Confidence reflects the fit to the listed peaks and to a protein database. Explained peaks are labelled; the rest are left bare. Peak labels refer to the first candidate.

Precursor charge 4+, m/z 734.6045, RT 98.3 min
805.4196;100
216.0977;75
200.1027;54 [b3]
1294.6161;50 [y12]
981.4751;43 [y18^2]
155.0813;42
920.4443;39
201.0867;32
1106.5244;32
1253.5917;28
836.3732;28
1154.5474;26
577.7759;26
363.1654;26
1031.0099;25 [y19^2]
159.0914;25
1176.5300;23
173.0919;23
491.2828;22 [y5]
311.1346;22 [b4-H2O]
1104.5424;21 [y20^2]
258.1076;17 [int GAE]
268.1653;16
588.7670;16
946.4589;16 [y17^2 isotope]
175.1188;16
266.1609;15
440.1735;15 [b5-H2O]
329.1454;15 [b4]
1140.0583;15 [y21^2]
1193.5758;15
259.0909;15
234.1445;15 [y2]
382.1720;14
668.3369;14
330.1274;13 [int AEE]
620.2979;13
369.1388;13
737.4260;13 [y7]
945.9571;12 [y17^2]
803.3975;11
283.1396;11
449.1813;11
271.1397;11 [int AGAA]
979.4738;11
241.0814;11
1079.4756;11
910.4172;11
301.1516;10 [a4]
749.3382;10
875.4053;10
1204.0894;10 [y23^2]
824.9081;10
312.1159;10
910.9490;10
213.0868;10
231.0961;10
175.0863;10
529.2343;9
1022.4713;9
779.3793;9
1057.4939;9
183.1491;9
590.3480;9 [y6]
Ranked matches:
- AGAEEAGAAFVAETTHKPDETDFVGSLSK	0.90
Molecular formula: C127H195N33O47
Monoisotopic mass: 2934.3883 Da
Mass error: +0.2 ppm
Matched intensity: 32%
Bond coverage: 13 of 28
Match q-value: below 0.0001
Source protein: Branched-chain amino acid ABC transporter, periplasmic substrate-binding protein (SPO1846, Q5LSC2)
Residues: 191-219
Observed mass: 2934.389 Da
Likely interfering peptide: C[Carbamidomethyl]TPIYEEMPGWSESTEGAR, 3+, precursor 733.98. Ions: y1 (175.1188); y6 (620.2979); y7 (749.3382); y8 (836.3732); y10 (1079.4756); y11 (1176.5300)

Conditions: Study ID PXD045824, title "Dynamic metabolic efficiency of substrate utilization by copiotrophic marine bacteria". Organisms in this study: Alteromonas macleodii and Ruegeria pomeroyi DSS-3. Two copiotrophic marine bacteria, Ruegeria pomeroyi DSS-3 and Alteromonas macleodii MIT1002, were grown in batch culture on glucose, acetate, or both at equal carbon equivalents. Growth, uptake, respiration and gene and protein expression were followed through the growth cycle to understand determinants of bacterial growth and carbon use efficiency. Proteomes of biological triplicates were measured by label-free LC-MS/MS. Sample conditions: strain: DSS-3; material: cells; medium: glucose + acetate. Proteins were cut into peptides with trypsin. These spectra were measured on Orbitrap Fusion.